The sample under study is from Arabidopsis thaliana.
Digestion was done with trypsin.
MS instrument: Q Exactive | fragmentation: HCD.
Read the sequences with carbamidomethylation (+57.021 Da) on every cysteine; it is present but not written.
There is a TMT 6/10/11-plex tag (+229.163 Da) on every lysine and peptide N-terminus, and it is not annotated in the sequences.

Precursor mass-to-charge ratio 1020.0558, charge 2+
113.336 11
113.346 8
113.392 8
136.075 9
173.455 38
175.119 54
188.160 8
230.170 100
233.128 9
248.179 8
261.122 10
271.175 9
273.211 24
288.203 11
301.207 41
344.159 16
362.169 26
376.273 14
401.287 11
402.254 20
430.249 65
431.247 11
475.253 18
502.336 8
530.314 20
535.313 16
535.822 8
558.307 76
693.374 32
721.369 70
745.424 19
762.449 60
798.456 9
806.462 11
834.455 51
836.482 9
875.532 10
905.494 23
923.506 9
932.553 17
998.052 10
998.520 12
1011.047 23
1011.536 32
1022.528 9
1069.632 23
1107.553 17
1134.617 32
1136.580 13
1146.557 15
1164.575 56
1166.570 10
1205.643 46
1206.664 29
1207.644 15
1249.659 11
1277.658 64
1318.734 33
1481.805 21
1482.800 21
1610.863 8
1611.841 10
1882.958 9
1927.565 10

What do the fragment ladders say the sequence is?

The precursor ion at m/z 1020.0558 carries charge 2+, so its neutral mass is 2038.097 Da.

The y ladder begins at 19.018 (water plus a proton) and is read from the C-terminus:
y1 175.119: +156.101 = R
y2 288.203: +113.084 = L/I
y3 401.287: +113.084 = L/I
y4 502.336: +101.049 = T
y6 762.449: +260.113 = a gap consistent with L/I + M(+15.99), or P + Y
y7 875.532: +113.083 = L/I
y8 932.553: +57.021 = G
y10 1134.617: +202.064 = a gap consistent with A + M, or D + S
y11 1205.643: +71.026 = A
y12 1318.734: +113.091 = L/I
y13 1481.805: +163.071 = Y
Whole peptide (MH+) minus the last y ion: 557.30 = a gap, not read here

The b series goes from the N-terminus, and its starting value is a proton (1.007):
b1 301.207: +300.200 = A with the terminal +229.16
b2 430.249: +129.042 = E
b3 558.307: +128.058 = Q
b4 721.369: +163.062 = Y
b5 834.455: +113.086 = L/I
b6 905.494: +71.039 = A
b8 1107.553: +202.059 = a gap consistent with A + M, or D + S
b9 1164.575: +57.022 = G
b10 1277.658: +113.083 = L/I

Partial sequence: AEQYLA[gap 202.059]GL[gap 260.113]TLLR. Any L could be I.

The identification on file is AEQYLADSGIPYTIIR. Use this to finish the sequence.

202.059 Da is DS, whose residues add up to 202.059.
260.113 Da is PY, whose residues add up to 260.116.
Its calculated mass is 2038.094 Da, and the precursor gives 2038.097.

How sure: firm
Peak annotations: {"230.17": "intact tag", "558.31": "b_3", "721.37": "b_4", "430.25": "b_2", "1277.66": "b_10", "762.45": "y_6", "1164.58": "b_9", "175.12": "y_1", "834.46": "b_5", "1205.64": "y_11", "301.21": "b_1", "1318.73": "y_12", "1011.54": "parent-NH3²⁺", "693.37": "a_4", "1134.62": "y_10", "362.17": "PYT internal", "273.21": "a_1", "905.49": "b_6", "1011.05": "parent-H2O²⁺", "1482.80": "y_13+i", "1481.81": "y_13", "402.25": "a_2", "530.31": "a_3", "745.42": "y_6-NH3", "475.25": "IPYT internal", "932.55": "y_8", "1107.55": "b_8", "344.16": "PYT-H2O internal", "1146.56": "b_9-H2O", "1136.58": "a_9", "806.46": "a_5", "288.20": "y_2", "401.29": "y_3", "1249.66": "a_10", "875.53": "y_7", "261.12": "PY internal", "233.13": "PY-CO internal", "271.18": "y_2-NH3", "136.08": "imm. Y", "502.34": "y_4"}